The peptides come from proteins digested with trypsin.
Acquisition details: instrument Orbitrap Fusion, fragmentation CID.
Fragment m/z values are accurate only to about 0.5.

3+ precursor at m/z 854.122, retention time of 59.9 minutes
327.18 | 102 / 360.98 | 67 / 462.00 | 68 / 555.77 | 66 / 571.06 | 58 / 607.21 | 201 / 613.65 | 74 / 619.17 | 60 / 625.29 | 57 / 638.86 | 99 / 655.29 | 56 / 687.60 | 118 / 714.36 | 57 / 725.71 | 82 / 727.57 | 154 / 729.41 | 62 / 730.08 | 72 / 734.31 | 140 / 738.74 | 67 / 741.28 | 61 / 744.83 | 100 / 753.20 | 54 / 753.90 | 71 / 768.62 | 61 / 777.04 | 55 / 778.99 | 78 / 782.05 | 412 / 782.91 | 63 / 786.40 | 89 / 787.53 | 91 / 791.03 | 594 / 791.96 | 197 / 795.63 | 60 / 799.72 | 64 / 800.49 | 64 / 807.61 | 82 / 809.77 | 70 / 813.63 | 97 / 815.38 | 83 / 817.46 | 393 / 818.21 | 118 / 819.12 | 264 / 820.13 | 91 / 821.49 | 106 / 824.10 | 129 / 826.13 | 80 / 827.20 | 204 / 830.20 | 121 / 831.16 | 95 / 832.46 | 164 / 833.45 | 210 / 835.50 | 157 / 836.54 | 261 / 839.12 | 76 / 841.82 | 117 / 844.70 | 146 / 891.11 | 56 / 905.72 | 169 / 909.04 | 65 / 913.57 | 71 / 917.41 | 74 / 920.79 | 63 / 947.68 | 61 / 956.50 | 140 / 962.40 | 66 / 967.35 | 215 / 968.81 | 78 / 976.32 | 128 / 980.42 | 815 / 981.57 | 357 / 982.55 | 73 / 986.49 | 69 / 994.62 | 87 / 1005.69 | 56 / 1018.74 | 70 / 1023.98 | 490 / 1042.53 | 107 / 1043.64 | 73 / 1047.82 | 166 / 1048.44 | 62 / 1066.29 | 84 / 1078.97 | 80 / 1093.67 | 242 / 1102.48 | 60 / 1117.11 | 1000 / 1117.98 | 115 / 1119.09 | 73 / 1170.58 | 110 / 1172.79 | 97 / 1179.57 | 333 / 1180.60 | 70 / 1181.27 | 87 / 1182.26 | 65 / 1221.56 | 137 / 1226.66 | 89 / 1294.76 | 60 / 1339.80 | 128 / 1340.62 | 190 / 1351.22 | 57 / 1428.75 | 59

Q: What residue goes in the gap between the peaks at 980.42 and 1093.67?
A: The two peaks differ by 113.25; this matches leucine or isoleucine (L/I), residue mass 113.08.

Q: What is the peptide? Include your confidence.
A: RSTLLGVAQENGIKIPFEC(+57.02)QDGK (almost certain, 99%)

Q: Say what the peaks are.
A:
- b3-H2O, 327.18
- y5, 607.21
- y12-H2O²⁺, 687.60
- b14-H2O²⁺, 725.71
- b7, 727.57
- b15-H2O²⁺, 782.05
- b15²⁺, 791.03
- y14²⁺, 818.21
- y16²⁺, 917.41
- y8-H2O, 962.40
- y17²⁺, 967.35
- y8, 980.42
- y8+i, 981.57
- y9, 1093.67
- b21²⁺, 1179.57
- y10, 1221.56
- b12, 1226.66
- b13, 1339.80

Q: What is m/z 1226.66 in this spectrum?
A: m/z 1226.66, ion b12, the first 12 residues (RSTLLGVAQENG), charge 1+.

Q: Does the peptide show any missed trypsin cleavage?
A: missed=2; after R1 and K14.